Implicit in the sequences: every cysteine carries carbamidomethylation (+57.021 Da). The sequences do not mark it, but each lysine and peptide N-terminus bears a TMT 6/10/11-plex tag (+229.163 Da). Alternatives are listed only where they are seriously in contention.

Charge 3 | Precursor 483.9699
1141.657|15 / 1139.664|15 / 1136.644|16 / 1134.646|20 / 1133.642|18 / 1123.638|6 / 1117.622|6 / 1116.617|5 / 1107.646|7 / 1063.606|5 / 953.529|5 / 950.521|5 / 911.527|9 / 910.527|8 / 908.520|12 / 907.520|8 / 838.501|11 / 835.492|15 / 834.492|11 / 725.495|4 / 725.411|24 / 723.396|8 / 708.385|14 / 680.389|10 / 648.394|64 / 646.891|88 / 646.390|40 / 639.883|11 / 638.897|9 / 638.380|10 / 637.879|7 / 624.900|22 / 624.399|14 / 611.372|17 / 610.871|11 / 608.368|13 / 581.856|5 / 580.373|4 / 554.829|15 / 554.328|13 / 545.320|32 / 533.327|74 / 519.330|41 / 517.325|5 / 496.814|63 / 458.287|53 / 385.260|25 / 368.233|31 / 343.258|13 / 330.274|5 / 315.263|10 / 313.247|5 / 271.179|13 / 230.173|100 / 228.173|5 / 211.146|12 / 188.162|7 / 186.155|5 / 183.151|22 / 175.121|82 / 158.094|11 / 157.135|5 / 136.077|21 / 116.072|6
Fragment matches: whole tag (230.173), y1 (175.121), b5++ (533.327), y6++ (496.814), b2 (458.287), b3 (545.320), y3-NH3 (368.233), y3 (385.260), immonium Y (136.077), y7++ iso1 (554.829), b4 (708.385), b1 (343.258), y2-NH3 (271.179), y7++ (554.328), internal SYK (608.368), y1-NH3 (158.094), a4 (680.389), a1 (315.263), internal DSYK (723.396), y7 (1107.646), b6++ (581.856), a3 (517.325), y4-NH3 (725.495)
Candidate peptides:
1. LDSYKPLR [firm]
Modified residues: only the fixed ones | Chemical formula: C61[13C]8H114N14[15N]2O17 | Monoisotopic mass: 1448.8757 Da | Precursor mass error: +8.4 ppm | Explained intensity: 50% | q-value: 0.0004 | From protein: Transcriptional regulator, GntR family (Dhaf_0088, B8FY52) | Residues: 10-17 | Measured neutral mass: 1448.888 Da

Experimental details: Taxon: Desulfitobacterium hafniense DCB-2. Experimental condition: strain: DCB-2; material: cells; extract: OFF-Gel peptide fraction; fraction: 12. Cleaved with trypsin. Data were collected with HCD fragmentation on Orbitrap Fusion Lumos.